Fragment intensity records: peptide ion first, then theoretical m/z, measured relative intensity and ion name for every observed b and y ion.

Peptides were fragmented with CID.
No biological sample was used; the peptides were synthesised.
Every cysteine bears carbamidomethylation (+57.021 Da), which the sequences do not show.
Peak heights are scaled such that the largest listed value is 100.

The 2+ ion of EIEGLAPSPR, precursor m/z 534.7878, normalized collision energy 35
456.2565 100 y4
527.2936 72 y5
613.3192 38 b6
826.4418 15 y8
697.3992 12 y7
542.2820 10 b5
413.7245 5 y8^2
372.1765 4 b3
640.3777 4 y6
272.1717 4 y2
243.1339 4 b2
429.1980 3 b4
359.2037 2 y3
797.4039 2 b8
710.3719 1 b7
470.2665 1 y9^2
175.1190 1 y1
939.5258 1 y9
894.4567 1 b9
349.2032 1 y7^2
264.1505 1 y5^2

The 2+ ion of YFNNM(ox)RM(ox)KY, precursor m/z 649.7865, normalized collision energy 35
559.2495 100 b8^2
568.2548 78 y8^2
495.2020 34 b7^2
494.7206 31 y7^2
311.1390 22 b2
988.4339 18 y7
989.3968 17 b7
874.3910 13 y6
613.3126 12 y4
842.3614 10 b6
425.1819 10 b3
310.1761 8 y2
539.2249 6 b4
437.6991 5 y6^2
457.2115 5 y3
760.3480 5 y5
686.2603 3 b5
421.6843 2 b6^2
1117.4917 1 b8
1135.5023 1 y8
182.0812 1 y1

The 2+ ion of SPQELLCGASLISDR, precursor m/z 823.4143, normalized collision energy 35
978.4673 100 y9
1091.5514 65 y10
690.3781 47 y6
377.1779 29 y3
668.3614 23 b6
1269.6508 22 b12
1204.6354 21 y11
956.4506 20 b9
490.2620 20 y4
555.2773 19 b5
603.3461 17 y5
761.4152 15 y7
442.1932 14 b4
1333.6780 12 y12
1043.4827 11 b10
731.3719 11 y13^2
779.8983 10 y14^2
818.4366 8 y8
1156.5667 7 b11
885.4135 5 b8
1471.7097 5 b14
313.1506 3 b3
1461.7366 3 y13
290.1459 3 y2
1356.6827 2 b13
667.3427 2 y12^2
828.3920 2 b7
546.2793 2 y10^2
381.2112 1 y7^2
489.7373 1 y9^2

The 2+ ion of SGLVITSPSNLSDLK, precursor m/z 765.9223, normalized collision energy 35
1061.5474 100 y10
873.4677 89 y8
960.4996 69 y9
1174.6313 49 y11
470.2973 24 b5
357.2133 22 b4
658.3770 17 b7
571.3450 16 b6
258.1448 11 b3
637.3535 8 y12^2
462.2558 6 y4
1069.5887 5 b11
1273.6998 4 y12
1271.6478 4 b13
1156.6208 3 b12
1384.7318 3 b14
587.8193 2 y11^2
776.4149 2 y7
575.3399 2 y5
375.2238 2 y3
260.1969 2 y2
693.8956 2 y13^2
689.3828 1 y6
956.5048 1 b10
531.2773 1 y10^2
842.4618 1 b9
722.4063 1 y14^2
480.7535 1 y9^2
755.4298 1 b8
437.2375 1 y8^2
1386.7838 1 y13

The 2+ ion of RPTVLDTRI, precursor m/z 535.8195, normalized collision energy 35
389.2507 100 y3
682.3882 99 b6
470.2722 7 b8^2
914.5306 3 y8
504.2776 2 y4
254.1611 1 b2
567.3613 1 b5
817.4778 1 y7
457.7689 1 y8^2
783.4359 1 b7
454.2773 1 b4
355.2088 1 b3
288.2030 1 y2
617.3617 1 y5
392.2216 1 b7^2
716.4301 1 y6
409.2425 1 y7^2
939.5370 1 b8
309.1845 1 y5^2
284.1843 1 b5^2
252.6425 1 y4^2

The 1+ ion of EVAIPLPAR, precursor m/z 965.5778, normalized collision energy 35
836.5353 100 y8
553.3456 27 y5
666.4297 10 y6
343.2088 7 y3
737.4669 7 y7
510.2922 7 b5
623.3763 3 b6
300.1554 3 b3
413.2395 2 b4
720.4291 2 b7
791.4662 1 b8
456.2929 1 y4

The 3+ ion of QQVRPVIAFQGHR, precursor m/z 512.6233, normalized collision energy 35
497.2579 100 y4
369.1993 93 y3
640.3727 81 y11^2
644.3263 68 y5
715.3634 60 y6
322.6668 58 y5^2
358.1854 52 y6^2
446.7718 50 b8^2
681.3755 32 b12^2
175.1190 28 y1
414.7274 23 y7^2
464.2616 23 y8^2
590.8385 22 y10^2
354.7112 21 b6^2
312.1779 17 y2
704.4020 15 y12^2
249.1326 15 y4^2
411.2532 13 b7^2
305.1770 13 b5^2
892.5363 12 b8
828.4475 12 y7
821.4992 12 b7
257.1244 10 b2
708.4152 10 b6
584.3353 9 b10^2
520.3060 8 b9^2
185.1033 7 y3^2
356.1928 6 b3
609.3467 4 b5
1024.5687 3 y9
512.7880 2 y9^2
1039.6047 1 b9

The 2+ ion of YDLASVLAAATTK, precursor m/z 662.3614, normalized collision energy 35
675.4036 100 y7
861.5040 98 y9
562.3195 74 y6
491.2824 55 y5
932.5411 48 y10
420.2453 42 y4
774.4720 41 y8
1045.6252 31 y11
349.2082 28 y3
904.4775 26 b9
762.4033 26 b7
649.3192 24 b6
392.1816 23 b3
463.2187 23 b4
975.5146 22 b10
833.4404 22 b8
279.0975 16 b2
550.2507 13 b5
523.3162 6 y11^2
1076.5623 5 b11
248.1605 5 y2
1160.6521 4 y12
1177.6100 1 b12
580.8297 1 y12^2
338.2054 1 y7^2
431.2556 1 y9^2